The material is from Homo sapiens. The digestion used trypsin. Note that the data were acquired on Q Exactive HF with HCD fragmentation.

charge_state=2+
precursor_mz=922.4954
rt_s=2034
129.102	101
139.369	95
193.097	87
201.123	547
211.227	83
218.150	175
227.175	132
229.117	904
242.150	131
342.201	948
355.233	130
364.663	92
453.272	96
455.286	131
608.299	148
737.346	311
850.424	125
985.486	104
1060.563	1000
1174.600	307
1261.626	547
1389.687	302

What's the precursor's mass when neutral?
Subtract 1.00728 from the m/z and multiply the result by 2: 1842.976 Da.

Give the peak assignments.
y1-H2O 129.10 | a2 201.12 | y2 218.15 | internal II 227.18 | b2 229.12 | internal LQ 242.15 | b3 342.20 | internal ILQ 355.23 | internal PLLE 453.27 | b4 455.29 | y6 608.30 | y7 737.35 | y8 850.42 | y10 1060.56 | y11 1174.60 | y12 1261.63 | y13 1389.69

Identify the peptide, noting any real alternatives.
1) DIILQSNPLLEAFGN(deam)AK - 0.98

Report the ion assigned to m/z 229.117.
The ion b2 accounts for m/z 229.117: the first 2 residues (DI), charge 1+.

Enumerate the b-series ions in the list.
b2, b3 and b4.